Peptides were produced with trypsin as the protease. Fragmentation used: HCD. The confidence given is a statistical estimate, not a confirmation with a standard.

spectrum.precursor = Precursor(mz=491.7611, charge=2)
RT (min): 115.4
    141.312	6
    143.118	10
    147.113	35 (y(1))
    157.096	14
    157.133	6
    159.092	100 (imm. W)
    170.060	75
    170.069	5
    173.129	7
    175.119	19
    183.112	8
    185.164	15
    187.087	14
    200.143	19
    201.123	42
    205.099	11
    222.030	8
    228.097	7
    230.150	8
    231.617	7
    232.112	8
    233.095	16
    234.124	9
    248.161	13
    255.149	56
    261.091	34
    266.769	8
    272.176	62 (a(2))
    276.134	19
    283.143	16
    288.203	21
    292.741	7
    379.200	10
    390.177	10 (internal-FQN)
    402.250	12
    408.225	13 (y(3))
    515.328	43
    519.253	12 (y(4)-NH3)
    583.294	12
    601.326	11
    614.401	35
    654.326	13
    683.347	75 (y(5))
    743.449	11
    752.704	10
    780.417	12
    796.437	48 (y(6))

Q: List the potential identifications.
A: WLFQNFK
Match confidence: 90%
Alternatives: none in contention

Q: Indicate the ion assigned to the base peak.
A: m/z 159.092: imm. W, the immonium ion of tryptophan.